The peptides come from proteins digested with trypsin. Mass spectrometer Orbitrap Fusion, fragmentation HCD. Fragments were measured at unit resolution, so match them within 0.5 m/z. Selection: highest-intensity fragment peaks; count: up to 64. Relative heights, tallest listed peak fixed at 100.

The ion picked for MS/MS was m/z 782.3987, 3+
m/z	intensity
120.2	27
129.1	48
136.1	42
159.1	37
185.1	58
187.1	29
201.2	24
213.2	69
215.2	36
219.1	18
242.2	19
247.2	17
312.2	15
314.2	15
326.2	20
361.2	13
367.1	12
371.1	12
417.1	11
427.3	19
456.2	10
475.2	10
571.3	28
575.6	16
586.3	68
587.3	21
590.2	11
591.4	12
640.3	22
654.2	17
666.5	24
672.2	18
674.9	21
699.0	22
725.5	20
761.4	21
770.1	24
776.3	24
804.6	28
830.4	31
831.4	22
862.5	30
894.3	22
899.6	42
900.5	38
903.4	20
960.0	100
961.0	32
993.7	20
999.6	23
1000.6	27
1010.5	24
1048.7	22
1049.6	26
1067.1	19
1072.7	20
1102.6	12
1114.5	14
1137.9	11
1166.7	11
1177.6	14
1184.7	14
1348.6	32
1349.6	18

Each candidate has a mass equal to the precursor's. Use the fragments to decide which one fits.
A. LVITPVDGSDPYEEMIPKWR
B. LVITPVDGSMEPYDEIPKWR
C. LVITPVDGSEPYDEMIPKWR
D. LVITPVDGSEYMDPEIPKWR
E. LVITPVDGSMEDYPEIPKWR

A; LVITPVDGSDPYEEMIPKWR.

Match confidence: confident
Explained peaks:
  361.2 y2
  586.3 y4
  830.4 y6
  1348.6 y10
  674.9 y10++
  804.6 y13++
  960.0 y16++
  1010.5 y17++
  1067.1 y18++
  213.2 b2
  326.2 b3
  427.3 b4
  185.1 a2
  136.1 imm(Y)
  159.1 imm(W)
  587.3 y4 iso1
  1349.6 y10 iso1